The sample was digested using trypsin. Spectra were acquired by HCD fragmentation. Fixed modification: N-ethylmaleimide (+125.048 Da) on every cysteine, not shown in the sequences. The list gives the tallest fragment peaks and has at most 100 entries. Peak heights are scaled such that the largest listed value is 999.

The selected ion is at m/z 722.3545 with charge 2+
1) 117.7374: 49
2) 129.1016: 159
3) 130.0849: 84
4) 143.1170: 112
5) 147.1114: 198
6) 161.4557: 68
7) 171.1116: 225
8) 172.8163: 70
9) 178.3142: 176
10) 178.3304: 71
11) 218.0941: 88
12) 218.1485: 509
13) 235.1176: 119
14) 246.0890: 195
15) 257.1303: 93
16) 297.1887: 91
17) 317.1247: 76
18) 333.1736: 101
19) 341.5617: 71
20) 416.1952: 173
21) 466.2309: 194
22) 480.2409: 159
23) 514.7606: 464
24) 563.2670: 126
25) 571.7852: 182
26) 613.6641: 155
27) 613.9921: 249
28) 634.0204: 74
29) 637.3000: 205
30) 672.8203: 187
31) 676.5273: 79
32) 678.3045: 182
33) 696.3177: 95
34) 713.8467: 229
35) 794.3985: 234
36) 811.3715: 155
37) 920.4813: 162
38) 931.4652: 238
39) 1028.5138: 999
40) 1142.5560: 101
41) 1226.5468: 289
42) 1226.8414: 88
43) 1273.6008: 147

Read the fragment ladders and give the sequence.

Converting the precursor at m/z 722.3545 (2+) to neutral mass gives 1442.694 Da.

The y-ion series, read from the C-terminus, with a start of 19.018 (water plus a proton):
y1 147.1114: +128.0936 = K
y2 218.1485: +71.0371 = A
y3 333.1736: +115.0251 = D
y4 480.2409: +147.0673 = F
y? 794.3985: +314.1576 = possibly K + W, or Q + W
y? 931.4652: +137.0667 = H
y? 1028.5138: +97.0486 = P
y? 1142.5560: +114.0422 = N
y? 1273.6008: +131.0448 = M
From the last y ion to the whole peptide (MH+): 170.10 = possibly A + V, or G + L/I

b series from the N-terminal end, starting value H+ (1.007):
b2 171.1116: +170.1043 = possibly A + V, or G + L/I
b4 416.1952: +245.0836 = possibly M + N
b? 1226.5468: +810.3516 = an unassigned stretch
Last b ion to MH+ minus water: 199.14 = possibly A + K

Combined: [170.1043]MNPH[314.1576]FDAK. These steps give only the mass of each gap.

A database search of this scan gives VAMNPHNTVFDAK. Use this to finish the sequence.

VA accounts for the 170.1043 gap (calc. 170.106).
NTV accounts for the 314.1576 gap (calc. 314.159).
Whole peptide: calculated 1442.698 Da, measured 1442.694.

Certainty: 99%
Interpreted peaks: 1028.5138 -> y9; 218.1485 -> y2; 514.7606 -> y9^2+; 1226.5468 -> b11; 931.4652 -> y8; 794.3985 -> y7; 713.8467 -> precursor-NH3^2+; 171.1116 -> b2; 637.3000 -> y11^2+; 147.1114 -> y1; 246.0890 -> internal MN; 466.2309 -> y8^2+; 672.8203 -> y12^2+; 571.7852 -> y10^2+; 416.1952 -> b4; 129.1016 -> y1-H2O; 480.2409 -> y4; 1273.6008 -> y11; 563.2670 -> y10-NH3^2+; 235.1176 -> internal PH; 143.1170 -> a2; 1142.5560 -> y10; 333.1736 -> y3; 218.0941 -> internal MN-CO; 130.0849 -> y1-NH3; 317.1247 -> internal AMN